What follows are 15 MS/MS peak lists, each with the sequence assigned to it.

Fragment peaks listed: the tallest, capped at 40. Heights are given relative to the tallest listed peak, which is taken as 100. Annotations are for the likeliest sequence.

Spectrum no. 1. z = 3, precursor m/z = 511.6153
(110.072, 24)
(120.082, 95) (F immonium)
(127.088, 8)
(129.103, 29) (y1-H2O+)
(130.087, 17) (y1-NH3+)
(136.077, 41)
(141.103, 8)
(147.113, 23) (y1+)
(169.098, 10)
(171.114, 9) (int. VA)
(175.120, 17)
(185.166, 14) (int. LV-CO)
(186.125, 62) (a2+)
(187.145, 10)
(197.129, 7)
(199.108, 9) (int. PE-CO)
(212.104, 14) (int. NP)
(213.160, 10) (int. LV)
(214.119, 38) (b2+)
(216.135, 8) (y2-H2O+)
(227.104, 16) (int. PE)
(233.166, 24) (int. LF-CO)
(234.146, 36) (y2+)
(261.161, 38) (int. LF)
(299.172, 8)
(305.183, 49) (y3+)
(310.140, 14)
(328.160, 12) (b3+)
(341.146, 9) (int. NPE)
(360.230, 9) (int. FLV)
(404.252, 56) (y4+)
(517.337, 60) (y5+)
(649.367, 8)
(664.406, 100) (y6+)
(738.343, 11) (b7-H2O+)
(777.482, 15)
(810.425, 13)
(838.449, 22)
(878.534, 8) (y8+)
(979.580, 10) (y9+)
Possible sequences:
1) NVNPETTLFLVASK	very high, 99%
Molecular formula: C69H113N17O22; From protein: Glucose-6-phosphate isomerase (pgi, A0A0M9IGD9)

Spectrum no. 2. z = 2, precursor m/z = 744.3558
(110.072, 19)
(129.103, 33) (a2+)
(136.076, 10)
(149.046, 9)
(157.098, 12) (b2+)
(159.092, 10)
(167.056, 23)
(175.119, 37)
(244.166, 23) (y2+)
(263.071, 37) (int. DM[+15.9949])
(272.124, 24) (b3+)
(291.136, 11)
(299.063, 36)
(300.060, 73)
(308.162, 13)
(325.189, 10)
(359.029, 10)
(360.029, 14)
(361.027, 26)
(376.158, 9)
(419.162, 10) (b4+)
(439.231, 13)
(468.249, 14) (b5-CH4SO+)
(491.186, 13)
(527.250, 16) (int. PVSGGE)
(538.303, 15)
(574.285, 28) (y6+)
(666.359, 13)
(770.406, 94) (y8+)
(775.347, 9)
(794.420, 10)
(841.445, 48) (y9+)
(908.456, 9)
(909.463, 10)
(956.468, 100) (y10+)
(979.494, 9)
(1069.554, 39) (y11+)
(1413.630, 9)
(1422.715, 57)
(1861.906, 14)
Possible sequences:
1) GVDM[+15.9949]LDAPVSGGEPK	very high, 99%
Molecular formula: C62H102N16O24S; From protein: 2-hydroxy-3-oxopropionate reductase (garR, A0A7H8UDX8)

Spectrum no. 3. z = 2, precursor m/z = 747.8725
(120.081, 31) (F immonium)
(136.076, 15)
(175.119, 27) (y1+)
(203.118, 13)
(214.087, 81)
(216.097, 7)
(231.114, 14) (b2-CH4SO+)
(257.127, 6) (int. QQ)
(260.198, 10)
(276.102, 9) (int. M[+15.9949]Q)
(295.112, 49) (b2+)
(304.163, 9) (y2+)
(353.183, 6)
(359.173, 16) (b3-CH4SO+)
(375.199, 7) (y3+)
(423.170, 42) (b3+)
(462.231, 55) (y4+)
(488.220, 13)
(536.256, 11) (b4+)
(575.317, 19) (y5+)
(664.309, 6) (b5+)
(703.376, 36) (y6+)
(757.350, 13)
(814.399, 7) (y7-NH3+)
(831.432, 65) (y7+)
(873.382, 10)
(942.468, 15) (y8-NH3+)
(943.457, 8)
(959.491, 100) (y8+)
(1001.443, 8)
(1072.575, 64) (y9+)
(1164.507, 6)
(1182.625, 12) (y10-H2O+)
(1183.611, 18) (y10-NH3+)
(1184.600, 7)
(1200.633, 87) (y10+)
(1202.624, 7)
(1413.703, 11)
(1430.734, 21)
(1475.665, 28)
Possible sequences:
1) FM[+15.9949]QLQQQISAER	very high, 99%
Molecular formula: C63H103N19O21S; From protein: Ribosomal protein uS12 methylthiotransferase RimO (rimO, A0AAW6S2L1)

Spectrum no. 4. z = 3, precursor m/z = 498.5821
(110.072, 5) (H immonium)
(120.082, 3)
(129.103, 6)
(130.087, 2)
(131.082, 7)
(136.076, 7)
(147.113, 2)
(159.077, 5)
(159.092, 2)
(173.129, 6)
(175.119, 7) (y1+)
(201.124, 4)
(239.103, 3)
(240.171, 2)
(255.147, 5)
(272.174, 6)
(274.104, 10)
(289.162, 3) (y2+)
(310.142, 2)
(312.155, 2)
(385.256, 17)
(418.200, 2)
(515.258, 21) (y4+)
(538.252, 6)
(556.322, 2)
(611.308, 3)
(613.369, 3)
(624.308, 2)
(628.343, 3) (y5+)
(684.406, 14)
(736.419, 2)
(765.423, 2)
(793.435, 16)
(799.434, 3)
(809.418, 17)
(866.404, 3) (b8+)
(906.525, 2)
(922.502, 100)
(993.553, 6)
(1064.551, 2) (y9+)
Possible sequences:
1) NSLDHGIELPENR	very high, 99%
Molecular formula: C62H100N20O23

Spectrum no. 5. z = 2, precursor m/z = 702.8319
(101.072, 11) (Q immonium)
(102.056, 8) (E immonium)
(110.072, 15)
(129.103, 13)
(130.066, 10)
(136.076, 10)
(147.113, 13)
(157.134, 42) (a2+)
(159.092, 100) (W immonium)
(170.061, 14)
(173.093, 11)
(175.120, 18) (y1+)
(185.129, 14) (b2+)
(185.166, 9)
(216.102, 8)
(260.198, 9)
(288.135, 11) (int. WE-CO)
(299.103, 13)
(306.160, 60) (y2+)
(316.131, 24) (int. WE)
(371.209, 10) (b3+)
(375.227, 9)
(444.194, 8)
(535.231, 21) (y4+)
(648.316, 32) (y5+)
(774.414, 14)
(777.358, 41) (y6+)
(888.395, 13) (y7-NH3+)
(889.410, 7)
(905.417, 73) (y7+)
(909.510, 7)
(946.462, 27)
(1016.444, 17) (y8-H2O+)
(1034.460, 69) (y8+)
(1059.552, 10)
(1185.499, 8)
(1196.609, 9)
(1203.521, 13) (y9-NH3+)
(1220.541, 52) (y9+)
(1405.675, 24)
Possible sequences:
1) AIWEQELNDMR	very high, 99%
Molecular formula: C60H93N17O20S

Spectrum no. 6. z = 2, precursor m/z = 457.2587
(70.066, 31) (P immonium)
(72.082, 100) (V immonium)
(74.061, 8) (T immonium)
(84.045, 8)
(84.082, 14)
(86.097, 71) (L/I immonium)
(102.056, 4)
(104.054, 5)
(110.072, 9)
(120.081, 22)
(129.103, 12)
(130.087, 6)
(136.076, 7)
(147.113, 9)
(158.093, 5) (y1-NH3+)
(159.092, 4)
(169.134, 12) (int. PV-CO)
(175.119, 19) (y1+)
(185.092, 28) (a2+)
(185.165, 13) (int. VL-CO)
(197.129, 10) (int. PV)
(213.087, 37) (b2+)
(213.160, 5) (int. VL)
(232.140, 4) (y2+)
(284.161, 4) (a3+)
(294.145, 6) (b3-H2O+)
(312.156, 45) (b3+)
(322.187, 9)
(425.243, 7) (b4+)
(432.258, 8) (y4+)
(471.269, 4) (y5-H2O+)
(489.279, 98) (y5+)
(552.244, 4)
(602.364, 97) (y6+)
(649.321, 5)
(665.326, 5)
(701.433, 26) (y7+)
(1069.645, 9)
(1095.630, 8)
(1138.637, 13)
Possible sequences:
1) DPVLGTVGR	very high, 99%
Molecular formula: C39H68N12O13; From protein: Lipid A biosynthesis acyltransferase (lpxM, A0A7H8UFS9)

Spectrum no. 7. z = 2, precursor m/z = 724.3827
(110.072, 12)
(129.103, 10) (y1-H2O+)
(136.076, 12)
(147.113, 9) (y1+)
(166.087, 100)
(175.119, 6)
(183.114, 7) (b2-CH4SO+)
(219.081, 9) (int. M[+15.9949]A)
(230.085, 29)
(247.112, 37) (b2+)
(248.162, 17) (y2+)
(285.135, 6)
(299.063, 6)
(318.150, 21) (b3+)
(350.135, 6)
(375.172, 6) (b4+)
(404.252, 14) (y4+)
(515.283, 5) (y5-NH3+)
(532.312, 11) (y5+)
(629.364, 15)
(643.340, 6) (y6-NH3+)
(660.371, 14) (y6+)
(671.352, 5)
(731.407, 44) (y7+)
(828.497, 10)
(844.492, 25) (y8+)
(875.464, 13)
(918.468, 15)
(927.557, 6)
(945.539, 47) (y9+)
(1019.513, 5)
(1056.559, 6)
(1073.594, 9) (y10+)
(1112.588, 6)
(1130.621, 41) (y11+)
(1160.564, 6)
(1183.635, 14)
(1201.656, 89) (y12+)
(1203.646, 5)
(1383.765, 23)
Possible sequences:
1) VM[+15.9949]AGQTLAQQGVTK	very high, 99%
Molecular formula: C60H106N18O21S

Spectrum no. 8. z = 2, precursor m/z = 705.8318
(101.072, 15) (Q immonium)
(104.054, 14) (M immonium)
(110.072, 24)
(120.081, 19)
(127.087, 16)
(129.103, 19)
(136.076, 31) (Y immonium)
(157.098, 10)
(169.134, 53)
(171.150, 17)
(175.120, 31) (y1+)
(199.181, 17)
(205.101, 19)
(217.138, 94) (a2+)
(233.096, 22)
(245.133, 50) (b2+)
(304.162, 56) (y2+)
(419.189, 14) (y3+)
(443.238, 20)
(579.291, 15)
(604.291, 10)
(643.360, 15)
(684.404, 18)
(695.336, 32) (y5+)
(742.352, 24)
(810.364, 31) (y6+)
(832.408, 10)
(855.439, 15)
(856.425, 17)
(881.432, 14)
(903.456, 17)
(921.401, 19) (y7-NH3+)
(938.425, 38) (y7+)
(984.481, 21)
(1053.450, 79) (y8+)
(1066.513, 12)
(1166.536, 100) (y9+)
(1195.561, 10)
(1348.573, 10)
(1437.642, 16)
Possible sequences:
1) IMLDQDYIDER	very high, 99%
Molecular formula: C60H95N15O22S; From protein: tRNA/tmRNA (uracil-C(5))-methyltransferase (trmA, A0A7H8UBJ6)

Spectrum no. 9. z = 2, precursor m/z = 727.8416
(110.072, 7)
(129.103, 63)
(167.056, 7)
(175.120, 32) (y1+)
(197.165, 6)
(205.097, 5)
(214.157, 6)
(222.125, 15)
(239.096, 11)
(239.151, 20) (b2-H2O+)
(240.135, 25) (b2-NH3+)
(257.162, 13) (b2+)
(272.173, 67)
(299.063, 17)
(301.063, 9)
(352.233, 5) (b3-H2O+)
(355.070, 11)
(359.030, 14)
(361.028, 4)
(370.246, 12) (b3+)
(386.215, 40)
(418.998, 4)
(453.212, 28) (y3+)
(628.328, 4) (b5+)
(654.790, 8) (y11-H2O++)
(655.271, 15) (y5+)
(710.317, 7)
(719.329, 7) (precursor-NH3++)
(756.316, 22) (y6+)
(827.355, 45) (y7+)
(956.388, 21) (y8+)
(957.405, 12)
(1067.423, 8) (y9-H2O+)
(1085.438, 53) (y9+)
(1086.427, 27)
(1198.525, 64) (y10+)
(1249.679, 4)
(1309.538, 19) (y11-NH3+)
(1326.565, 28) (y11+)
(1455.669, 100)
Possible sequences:
1) KQIEEATSDYDR	very high, 99%
Molecular formula: C60H95N17O25

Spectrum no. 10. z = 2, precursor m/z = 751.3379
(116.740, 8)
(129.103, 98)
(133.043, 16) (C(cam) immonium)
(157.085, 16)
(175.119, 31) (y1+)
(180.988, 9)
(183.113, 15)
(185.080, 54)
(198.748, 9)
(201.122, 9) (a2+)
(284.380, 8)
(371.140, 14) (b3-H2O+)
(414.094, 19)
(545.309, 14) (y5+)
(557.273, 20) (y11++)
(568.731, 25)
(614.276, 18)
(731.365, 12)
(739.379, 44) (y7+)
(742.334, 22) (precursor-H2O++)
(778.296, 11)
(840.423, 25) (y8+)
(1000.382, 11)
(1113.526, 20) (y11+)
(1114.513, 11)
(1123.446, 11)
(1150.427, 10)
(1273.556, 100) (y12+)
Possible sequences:
1) EVC[+57.0215]SGETGHAEAVR	high, 90%
Molecular formula: C59H96N20O24S; From protein: Peptide methionine sulfoxide reductase MsrA (msrA, A0A7H8UA43)

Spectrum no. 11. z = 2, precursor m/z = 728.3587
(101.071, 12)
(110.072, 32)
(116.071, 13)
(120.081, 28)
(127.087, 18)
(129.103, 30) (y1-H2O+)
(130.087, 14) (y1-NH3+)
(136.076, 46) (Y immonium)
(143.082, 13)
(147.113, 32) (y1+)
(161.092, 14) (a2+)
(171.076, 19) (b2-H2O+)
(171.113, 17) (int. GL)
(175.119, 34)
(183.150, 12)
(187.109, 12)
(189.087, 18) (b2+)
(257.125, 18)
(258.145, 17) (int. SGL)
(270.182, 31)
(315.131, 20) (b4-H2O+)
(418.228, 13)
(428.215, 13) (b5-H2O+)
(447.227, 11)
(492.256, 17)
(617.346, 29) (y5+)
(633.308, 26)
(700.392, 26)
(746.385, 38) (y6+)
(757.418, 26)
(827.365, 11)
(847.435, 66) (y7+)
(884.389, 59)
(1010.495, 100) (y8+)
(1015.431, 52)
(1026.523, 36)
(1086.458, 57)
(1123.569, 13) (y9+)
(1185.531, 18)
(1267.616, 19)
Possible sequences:
1) STSGLYTEGNWLK	very high, 99%
Molecular formula: C65H98N16O22; From protein: Porin (HWQ14_01770, A0A7H8UAE2)

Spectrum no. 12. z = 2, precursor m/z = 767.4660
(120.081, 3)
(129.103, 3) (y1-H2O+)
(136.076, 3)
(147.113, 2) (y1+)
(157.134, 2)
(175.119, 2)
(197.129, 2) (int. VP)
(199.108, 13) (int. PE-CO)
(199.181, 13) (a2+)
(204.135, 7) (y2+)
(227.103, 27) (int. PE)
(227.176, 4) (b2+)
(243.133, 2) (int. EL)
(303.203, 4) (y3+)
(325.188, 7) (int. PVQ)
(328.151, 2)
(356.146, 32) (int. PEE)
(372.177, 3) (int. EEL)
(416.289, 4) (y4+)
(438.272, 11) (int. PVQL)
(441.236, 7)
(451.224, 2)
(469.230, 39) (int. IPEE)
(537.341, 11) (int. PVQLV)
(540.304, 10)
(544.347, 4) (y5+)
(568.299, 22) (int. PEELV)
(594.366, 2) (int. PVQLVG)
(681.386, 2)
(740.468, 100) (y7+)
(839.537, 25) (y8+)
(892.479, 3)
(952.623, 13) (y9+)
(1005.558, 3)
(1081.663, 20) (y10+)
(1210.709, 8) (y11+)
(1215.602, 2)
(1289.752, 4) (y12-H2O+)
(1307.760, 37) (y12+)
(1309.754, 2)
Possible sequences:
1) LIPEELVPVQLVGK	very high, 99%
Molecular formula: C72H124N16O20

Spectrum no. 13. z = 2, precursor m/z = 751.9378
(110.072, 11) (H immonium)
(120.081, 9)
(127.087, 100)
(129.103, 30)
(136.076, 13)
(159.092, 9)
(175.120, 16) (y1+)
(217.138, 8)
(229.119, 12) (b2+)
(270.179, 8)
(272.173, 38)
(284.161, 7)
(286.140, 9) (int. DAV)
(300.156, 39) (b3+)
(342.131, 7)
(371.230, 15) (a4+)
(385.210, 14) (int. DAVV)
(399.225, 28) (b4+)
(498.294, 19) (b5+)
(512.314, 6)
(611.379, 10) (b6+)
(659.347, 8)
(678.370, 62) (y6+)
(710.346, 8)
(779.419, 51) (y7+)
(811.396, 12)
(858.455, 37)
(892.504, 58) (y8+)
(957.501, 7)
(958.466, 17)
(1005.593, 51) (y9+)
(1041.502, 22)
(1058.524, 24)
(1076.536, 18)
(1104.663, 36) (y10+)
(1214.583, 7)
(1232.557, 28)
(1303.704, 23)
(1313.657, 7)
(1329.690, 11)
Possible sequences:
1) LDAVVILTPTPAHR	very high, 99%
Molecular formula: C68H115N19O19; From protein: Gfo/Idh/MocA family oxidoreductase (HWQ14_13500, A0A7H8UFD8)

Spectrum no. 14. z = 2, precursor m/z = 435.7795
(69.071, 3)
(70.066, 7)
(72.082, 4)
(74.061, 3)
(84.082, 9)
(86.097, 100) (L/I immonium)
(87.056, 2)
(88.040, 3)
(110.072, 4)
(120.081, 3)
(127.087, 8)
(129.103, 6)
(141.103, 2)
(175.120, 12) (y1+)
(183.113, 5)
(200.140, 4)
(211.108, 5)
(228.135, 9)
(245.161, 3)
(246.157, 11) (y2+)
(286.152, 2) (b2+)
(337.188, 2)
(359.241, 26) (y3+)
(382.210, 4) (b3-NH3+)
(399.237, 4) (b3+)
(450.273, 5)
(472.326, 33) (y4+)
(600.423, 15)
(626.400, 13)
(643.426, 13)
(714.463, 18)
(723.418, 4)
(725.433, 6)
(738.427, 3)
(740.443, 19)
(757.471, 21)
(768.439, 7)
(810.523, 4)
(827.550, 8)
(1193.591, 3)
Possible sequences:
1) REILLAR	high, 95%
Molecular formula: C38H71N13O10; From protein: Uncharacterized protein (P3S46_00985, A0AAW6NIM3)

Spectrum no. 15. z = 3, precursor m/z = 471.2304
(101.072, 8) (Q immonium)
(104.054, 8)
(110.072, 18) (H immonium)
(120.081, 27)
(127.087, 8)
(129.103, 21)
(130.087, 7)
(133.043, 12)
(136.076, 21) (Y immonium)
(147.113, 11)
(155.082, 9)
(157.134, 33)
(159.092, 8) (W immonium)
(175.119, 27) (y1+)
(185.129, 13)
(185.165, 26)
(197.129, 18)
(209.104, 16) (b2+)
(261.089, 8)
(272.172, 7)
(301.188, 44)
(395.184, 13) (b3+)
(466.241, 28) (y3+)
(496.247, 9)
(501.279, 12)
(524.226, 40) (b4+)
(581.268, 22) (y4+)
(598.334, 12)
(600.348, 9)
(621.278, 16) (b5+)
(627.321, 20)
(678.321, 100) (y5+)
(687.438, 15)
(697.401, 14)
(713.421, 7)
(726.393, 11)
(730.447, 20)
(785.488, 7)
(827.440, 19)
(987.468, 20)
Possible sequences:
1) AHWEPLPDYQR	very high, 99%
Molecular formula: C65H90N18O18; From protein: Glyoxylate/hydroxypyruvate reductase A (ghrA, A0A7H8UJ44)

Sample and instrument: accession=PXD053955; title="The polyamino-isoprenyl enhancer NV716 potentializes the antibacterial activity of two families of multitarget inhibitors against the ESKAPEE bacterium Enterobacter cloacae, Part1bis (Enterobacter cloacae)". Sample species: Enterobacter cloacae. Cleavage enzyme: trypsin. Measured on Q Exactive Plus. Fragment m/z values are singly charged equivalents where a charge could be assigned, and as recorded otherwise.